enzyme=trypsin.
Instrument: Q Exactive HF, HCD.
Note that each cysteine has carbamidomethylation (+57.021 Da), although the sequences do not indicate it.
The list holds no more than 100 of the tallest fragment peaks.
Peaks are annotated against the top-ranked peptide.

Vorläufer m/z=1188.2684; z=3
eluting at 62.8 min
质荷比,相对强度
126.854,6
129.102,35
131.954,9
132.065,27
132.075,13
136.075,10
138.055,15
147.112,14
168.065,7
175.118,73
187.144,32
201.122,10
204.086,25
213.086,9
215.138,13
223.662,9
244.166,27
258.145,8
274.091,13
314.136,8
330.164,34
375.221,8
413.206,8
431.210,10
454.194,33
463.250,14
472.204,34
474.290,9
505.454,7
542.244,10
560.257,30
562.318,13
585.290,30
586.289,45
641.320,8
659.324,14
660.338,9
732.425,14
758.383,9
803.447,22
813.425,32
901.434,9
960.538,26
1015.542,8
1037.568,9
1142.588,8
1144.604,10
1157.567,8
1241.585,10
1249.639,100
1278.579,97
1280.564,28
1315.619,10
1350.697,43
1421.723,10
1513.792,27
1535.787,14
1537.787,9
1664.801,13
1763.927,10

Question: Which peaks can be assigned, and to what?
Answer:
y1+	147.112
y4+	463.250
y5+	562.318
y7+	732.425
y8+	803.447
y10+	1037.568
y12+	1249.639
y13+	1350.697
y14+	1421.723
y15+	1535.787
y16+	1664.801
b2+	215.138
b3+	330.164
b4+	431.210
b5+	560.257
b6+	659.324
b7+	758.383
b9+	1015.542
b21++	1157.567
y1-H2O+	129.102
y2-NH3+	258.145
b4-H2O+	413.206
b5-H2O+	542.244
b6-H2O+	641.320
a2+	187.144
int. TPD	314.136
int. PTKEE	585.290
imm(Y)	136.075

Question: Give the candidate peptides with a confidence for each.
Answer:
#1 TLDTEVVEKPTKEETVVENATPDYAAGLVSTQK | 99%